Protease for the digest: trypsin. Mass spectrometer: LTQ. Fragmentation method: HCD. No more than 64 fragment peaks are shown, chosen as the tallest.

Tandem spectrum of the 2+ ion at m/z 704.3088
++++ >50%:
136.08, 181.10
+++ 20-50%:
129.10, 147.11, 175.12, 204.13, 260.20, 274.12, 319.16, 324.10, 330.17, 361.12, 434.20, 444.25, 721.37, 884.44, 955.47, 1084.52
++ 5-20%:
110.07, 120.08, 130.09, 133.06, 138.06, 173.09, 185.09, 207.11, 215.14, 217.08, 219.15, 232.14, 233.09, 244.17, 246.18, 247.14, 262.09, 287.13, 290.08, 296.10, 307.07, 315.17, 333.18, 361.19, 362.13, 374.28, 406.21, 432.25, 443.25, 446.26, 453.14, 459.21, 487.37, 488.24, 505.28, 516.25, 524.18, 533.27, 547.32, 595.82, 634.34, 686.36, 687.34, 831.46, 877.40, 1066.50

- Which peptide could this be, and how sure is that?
  YC(+57.02)EAYSSTLEGK
Probability: 99%

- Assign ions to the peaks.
  147.11 = y1 +K | 204.13 = y2 +G | 333.18 = y3 +E | 446.26 = y4 +L | 634.34 = y6 +ST | 721.37 = y7 +S | 361.19 = y7^2 | 884.44 = y8 +Y | 955.47 = y9 +A | 1084.52 = y10 +E | 324.10 = b2 +YC(+57.02) | 453.14 = b3 +E | 524.18 = b4 +A | 129.10 = y1-H2O | 130.09 = y1-NH3 | 315.17 = y3-H2O | 1066.50 = y10-H2O | 296.10 = a2 | 361.12 = internal C(+57.02)EA | 136.08 = immonium Y